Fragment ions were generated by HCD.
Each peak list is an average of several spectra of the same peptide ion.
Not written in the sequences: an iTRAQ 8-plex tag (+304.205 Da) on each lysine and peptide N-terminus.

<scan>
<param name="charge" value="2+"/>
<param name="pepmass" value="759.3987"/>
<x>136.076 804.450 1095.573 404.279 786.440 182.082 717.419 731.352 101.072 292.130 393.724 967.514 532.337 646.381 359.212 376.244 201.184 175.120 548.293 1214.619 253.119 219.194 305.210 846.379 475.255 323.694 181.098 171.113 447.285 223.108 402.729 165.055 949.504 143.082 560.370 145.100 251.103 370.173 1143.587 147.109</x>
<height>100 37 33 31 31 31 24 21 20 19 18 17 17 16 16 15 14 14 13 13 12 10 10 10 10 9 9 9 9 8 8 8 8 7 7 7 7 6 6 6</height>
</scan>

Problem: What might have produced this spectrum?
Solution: VQNASYQVAAY (confident, 99%)

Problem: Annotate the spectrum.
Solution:
101.07  imm(Q)
136.08  imm(Y)
143.08  internal AA
171.11  internal VA
182.08  y1
223.11  internal SY-CO
251.10  internal SY
253.12  y2
292.13  internal YQ
305.21  tag ion
404.28  b1
532.34  b2
646.38  b3
717.42  b4
786.44  b5-H2O
804.45  b5
949.50  b6-H2O
967.51  b6
1095.57  b7

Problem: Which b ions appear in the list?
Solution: b1, b2, b3, b4, b5, b6 and b7.